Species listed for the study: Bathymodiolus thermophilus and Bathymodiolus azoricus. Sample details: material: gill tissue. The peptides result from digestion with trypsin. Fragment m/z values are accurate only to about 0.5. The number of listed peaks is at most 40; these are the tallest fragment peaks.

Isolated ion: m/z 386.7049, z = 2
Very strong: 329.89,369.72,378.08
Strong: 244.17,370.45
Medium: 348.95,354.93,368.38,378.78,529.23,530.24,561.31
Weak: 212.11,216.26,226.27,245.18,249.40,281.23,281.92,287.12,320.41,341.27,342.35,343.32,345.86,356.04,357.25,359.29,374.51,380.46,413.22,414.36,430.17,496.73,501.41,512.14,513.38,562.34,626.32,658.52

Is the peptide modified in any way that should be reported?
Yes, it carries oxidation on M3.

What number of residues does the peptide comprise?
Peptide length = 7 residues.

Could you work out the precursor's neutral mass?
(m/z − 1.00728) × 2 = 771.395 Da.

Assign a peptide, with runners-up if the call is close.
NPM(ox)AVPK [99%]

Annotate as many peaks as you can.
212.11 [b2], 244.17 [y2], 329.89 [y6²⁺], 343.32 [y3], 359.29 [b3], 378.08 [prec-H2O²⁺], 413.22 [b4-NH3], 414.36 [y4], 430.17 [b4], 512.14 [b5-NH3], 529.23 [b5], 530.24 [b5 M+1], 561.31 [y5], 562.34 [y5 M+1], 626.32 [b6]

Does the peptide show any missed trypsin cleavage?
No, none.

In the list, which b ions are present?
b2, b3, b4, b5 and b6.